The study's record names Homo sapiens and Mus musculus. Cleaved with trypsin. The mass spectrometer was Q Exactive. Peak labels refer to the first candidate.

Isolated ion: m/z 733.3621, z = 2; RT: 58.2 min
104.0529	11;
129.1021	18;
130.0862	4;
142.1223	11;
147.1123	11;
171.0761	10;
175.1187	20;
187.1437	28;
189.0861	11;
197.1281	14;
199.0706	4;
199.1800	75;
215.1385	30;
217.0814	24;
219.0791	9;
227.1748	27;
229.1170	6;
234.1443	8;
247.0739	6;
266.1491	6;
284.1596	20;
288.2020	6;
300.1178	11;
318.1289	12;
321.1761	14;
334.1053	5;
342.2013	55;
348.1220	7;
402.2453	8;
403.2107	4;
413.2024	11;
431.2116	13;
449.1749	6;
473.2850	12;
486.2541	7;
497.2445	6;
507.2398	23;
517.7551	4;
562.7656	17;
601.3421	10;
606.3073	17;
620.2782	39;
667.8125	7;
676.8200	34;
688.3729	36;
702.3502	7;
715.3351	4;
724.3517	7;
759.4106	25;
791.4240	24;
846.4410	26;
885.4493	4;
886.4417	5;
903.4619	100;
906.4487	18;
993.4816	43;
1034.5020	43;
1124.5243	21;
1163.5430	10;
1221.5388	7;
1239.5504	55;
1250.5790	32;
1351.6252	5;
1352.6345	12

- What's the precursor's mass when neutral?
  First m/z − 1.00728, then × 2: 1464.710 Da.

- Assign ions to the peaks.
  199.1800	a2
1239.5504	y12
342.2013	b3
993.4816	y10
620.2782	y12++
676.8200	y13++
227.1748	b2
791.4240	y8
217.0814	internal ES
507.2398	y5
1124.5243	y11
906.4487	y9
129.1021	y1-H2O
606.3073	y6
562.7656	y11++
321.1761	y3
1352.6345	y13
147.1123	y1
189.0861	internal ES-CO
104.0529	imm M
219.0791	internal MS
234.1443	y2
667.8125	y13-H2O++
724.3517	precursor-H2O++
1221.5388	y12-H2O
229.1170	internal LD
497.2445	y10++
247.0739	internal DM
334.1053	internal DMS
130.0862	y1-NH3
199.0706	internal ES-H2O

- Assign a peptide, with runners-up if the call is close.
  1) ILDMSDGKVGESSK - 99%
Probable second peptide in the scan: ITSEMGSASQANIR/2 at m/z 732.86, with y1 175.1187, b2 215.1385, y2 288.2020, y3 402.2453, b4 431.2116, y4 473.2850, y5 601.3421, y6 688.3729, y7 759.4106, y8 846.4410, y9 903.4619, y10 1034.5020, y11 1163.5430, y12 1250.5790, y13 1351.6252